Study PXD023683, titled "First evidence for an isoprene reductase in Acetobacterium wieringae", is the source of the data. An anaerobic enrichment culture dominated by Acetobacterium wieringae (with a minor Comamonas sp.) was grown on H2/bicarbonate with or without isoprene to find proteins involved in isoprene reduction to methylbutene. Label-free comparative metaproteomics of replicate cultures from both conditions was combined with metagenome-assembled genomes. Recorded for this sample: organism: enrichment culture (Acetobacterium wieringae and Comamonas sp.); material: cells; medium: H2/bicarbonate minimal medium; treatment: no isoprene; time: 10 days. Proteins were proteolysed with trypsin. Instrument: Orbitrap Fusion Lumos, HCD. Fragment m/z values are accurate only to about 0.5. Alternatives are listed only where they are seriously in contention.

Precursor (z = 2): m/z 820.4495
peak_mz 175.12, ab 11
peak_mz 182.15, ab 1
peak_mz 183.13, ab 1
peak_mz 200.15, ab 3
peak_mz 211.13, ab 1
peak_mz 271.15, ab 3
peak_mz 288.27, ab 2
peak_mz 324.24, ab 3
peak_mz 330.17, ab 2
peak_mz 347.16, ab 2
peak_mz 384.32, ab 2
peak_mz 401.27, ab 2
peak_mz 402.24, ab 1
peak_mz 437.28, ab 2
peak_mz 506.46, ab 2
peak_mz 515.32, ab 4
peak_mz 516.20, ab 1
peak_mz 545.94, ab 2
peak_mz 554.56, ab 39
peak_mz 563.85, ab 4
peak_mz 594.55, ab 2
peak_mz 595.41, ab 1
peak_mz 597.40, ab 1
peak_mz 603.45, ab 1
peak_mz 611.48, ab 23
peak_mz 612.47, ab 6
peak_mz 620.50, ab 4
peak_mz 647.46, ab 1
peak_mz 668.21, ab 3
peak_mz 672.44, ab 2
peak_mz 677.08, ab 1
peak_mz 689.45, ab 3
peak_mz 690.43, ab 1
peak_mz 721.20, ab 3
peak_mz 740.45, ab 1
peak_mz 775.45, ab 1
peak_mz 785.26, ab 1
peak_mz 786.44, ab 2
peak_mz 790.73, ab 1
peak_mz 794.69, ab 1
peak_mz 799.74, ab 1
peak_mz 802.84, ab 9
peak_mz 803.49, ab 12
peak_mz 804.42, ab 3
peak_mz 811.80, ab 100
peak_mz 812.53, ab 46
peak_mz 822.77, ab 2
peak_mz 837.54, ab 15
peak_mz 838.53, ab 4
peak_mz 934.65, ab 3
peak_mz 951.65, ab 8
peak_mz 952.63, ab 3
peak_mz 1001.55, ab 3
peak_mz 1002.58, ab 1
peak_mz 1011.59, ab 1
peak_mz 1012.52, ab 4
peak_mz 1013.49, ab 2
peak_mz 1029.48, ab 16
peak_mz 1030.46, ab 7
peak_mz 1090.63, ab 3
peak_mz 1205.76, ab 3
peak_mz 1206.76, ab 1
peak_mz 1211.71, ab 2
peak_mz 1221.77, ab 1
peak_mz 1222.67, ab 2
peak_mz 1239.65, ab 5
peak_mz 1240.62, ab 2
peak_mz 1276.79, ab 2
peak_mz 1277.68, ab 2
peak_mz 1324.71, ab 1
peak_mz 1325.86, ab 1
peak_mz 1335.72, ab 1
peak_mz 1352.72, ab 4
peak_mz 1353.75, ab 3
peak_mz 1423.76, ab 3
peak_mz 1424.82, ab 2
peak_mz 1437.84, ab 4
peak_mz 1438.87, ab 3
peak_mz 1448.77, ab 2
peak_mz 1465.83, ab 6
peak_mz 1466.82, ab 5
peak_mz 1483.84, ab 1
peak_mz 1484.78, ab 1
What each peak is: {"175.12": "y1", "288.27": "y2", "611.48": "y5", "837.54": "y7", "951.65": "y8", "554.56": "y9++", "200.15": "b2", "347.16": "b3", "689.45": "b6", "803.49": "b7", "1029.48": "b9", "563.85": "b10++", "1239.65": "b11", "1352.72": "b12", "1465.83": "b13", "271.15": "y2-NH3", "384.32": "y3-NH3", "594.55": "y5-NH3", "934.65": "y8-NH3", "1090.63": "y9-NH3", "1205.76": "y10-NH3", "1276.79": "y11-NH3", "1423.76": "y12-NH3", "786.44": "b7-NH3", "1012.52": "b9-NH3", "1001.55": "a9", "1437.84": "a13", "811.80": "precursor-H2O++", "612.47": "y5 isotope", "690.43": "b6 isotope", "804.42": "b7 isotope", "838.53": "y7 isotope", "952.63": "y8 isotope", "1013.49": "b9-NH3 isotope", "1030.46": "b9 isotope", "1206.76": "y10-NH3 isotope", "1240.62": "b11 isotope", "1277.68": "y11-NH3 isotope", "1353.75": "b12 isotope", "1424.82": "y12-NH3 isotope", "1466.82": "b13 isotope"}
Suggested sequence: QAFADRNPEPILLR
Confidence: 0.99
PTMs: none | Elemental formula: C73H118N22O21 | Monoisotopic mass: 1638.8842 Da | Error: +0.2 ppm | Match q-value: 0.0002 | Residues whose order the peaks leave open: Q1-A2, A4-D5, P8-E9